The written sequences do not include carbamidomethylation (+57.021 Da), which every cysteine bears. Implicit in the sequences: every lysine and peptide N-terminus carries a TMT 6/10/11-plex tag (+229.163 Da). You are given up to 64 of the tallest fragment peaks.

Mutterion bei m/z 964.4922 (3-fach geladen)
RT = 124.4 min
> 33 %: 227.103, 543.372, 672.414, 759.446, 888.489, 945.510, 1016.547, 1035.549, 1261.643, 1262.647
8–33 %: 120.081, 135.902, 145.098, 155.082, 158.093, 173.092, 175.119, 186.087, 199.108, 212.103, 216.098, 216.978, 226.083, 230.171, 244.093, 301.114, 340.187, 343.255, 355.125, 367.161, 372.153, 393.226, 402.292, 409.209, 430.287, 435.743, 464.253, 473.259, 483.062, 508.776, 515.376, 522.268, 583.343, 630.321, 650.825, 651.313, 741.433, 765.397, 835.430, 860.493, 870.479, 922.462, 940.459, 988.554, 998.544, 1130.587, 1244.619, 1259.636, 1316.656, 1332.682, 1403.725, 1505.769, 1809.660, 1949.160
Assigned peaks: 175.119 y1 +R | 393.226 y3 +AF | 522.268 y4 +E | 651.313 y5 +E | 835.430 y7 +AL | 922.462 y8 +S | 1035.549 y9 +L | 1261.643 y11 +PE | 1332.682 y12 +A | 1403.725 y13 +A | 343.255 b1 +L | 430.287 b2 +S | 543.372 b3 +L | 672.414 b4 +E | 759.446 b5 +S | 888.489 b6 +E | 945.510 b7 +G | 1016.547 b8 +A | 1130.587 b9 +N | 1259.636 b10 +E | 1316.656 b11 +G | 158.093 y1-NH3 | 1244.619 y11-NH3 | 741.433 b5-H2O | 870.479 b6-H2O | 998.544 b8-H2O | 402.292 a2 | 515.376 a3 | 860.493 a6 | 988.554 a8 | 145.098 internal-AT-CO | 155.082 internal-AT-H2O | 173.092 internal-AT | 186.087 internal-AN | 199.108 internal-PE-CO | 216.098 internal-NE-CO | 226.083 internal-NE-H2O | 227.103 internal-PE | 244.093 internal-NE | 301.114 internal-NEG | 340.187 internal-PEL | 372.153 internal-EGAN | 120.081 F immonium | 230.171 intact tag | 1262.647 y11 13C
Best match: LSLESEGANEGATAAPELSALEEAFR
Estimated confidence: very high, 99%
Modified residues: only the fixed ones
Elemental formula: C121[13C]4H200N31[15N]O46
Theoretical neutral mass: 2890.4399 Da
Precursor error: +5.1 ppm
Backbone bonds with an ion: 21 of 25
Protein: Tubulin polymerization-promoting protein (Tppp, Q7TQD2)
Taxon: Mus musculus
Residues the ladder does not order: A12-T13, P16-E17, A20-L21, A24-F25

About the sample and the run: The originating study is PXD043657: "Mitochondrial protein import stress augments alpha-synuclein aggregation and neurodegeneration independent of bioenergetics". organism=Mus musculus. Sample conditions: material: spinal cord, Triton X-100 insoluble fraction; extract: 0.5% Triton X-100 insoluble fraction. The digest was prepared with trypsin. The mass spectrometer was Orbitrap Fusion Lumos.